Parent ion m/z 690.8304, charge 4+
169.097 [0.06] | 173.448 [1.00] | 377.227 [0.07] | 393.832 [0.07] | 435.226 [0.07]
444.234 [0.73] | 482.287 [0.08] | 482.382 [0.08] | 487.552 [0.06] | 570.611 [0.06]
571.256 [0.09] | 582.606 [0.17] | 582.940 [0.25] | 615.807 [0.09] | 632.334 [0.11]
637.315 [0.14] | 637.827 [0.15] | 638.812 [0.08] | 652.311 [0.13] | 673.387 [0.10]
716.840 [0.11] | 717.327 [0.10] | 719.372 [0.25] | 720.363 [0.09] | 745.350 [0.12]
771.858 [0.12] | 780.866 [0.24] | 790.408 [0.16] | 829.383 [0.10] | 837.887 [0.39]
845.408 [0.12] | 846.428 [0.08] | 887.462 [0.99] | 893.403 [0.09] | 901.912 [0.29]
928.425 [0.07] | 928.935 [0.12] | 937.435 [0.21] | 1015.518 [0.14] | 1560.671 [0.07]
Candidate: KGTEESGGVKDGASEGANAGAPASGNAGSVK [fairly high]
Modifications: none
Chemical formula: C110H182N36O47
Theoretical neutral mass: 2759.2958 Da
Mass error: -1.2 ppm
Share of listed intensity explained: 68%
Cleavages seen: 12 of 30
Protein: PTS fructose transporter subunit IIC (ABID13_004123, A0A3E2VQ94)
Residues: 168-198
Protein's organism: Enterocloster citroniae
Observed mass: 2759.292 Da
Explained peaks: y7 at 632.33; y8 at 719.37; y9 at 790.41; y10 at 887.46; y10^2 at 444.23; y12 at 1015.52; b9 at 845.41; b14^2 at 652.31; b15^2 at 716.84; b16^2 at 745.35; b17^2 at 780.87; b18^2 at 837.89; b19^3 at 582.61; b20^2 at 901.91; b21^2 at 937.44; y10-H2O^2 at 435.23; b2-NH3 at 169.10; b17-H2O^2 at 771.86; b18-NH3^2 at 829.38; b20-NH3^2 at 893.40; b21-H2O^2 at 928.43; b21-NH3^2 at 928.94; b19^3+i at 582.94

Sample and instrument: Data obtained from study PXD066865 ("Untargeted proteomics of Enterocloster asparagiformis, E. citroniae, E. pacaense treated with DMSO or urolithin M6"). Experimental condition: material: cell lysate; treatment: vehicle (DMSO); time: 4 h. The digest was prepared with trypsin. Source instrument: Orbitrap Fusion.